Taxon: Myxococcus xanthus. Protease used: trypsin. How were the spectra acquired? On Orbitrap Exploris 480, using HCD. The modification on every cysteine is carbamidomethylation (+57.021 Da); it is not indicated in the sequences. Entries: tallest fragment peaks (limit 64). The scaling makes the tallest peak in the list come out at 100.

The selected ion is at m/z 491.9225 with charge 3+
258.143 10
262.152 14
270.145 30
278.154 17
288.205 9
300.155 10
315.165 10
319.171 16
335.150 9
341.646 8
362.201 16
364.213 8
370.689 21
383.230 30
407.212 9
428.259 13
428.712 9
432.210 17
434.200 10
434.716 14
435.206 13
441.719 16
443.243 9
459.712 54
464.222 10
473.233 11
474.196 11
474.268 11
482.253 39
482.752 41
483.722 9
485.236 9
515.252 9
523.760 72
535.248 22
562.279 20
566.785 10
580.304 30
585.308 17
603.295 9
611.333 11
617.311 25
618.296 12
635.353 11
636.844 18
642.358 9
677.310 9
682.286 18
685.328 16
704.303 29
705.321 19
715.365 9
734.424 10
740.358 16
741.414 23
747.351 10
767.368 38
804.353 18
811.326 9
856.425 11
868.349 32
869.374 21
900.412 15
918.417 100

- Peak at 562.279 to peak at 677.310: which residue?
  Gap: 115.031 | Match: aspartate (D) | Residue mass: 115.027

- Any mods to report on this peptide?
  No.

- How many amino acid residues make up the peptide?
  Peptide length = 14 residues.

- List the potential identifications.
  * SNIIKPGSDAEKSQ (confidence 0.99)

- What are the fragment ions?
  362.201 → y3
562.279 → y5
677.310 → y6
918.417 → y9
459.712 → y9++
523.760 → y10++
580.304 → y11++
636.844 → y12++
315.165 → b3
473.233 → y4-H2O
900.412 → y9-H2O

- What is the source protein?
  Cyclic nucleotide-binding domain-containing protein (HNV28_15340, A0A7Y4II44), residues 2 to 15.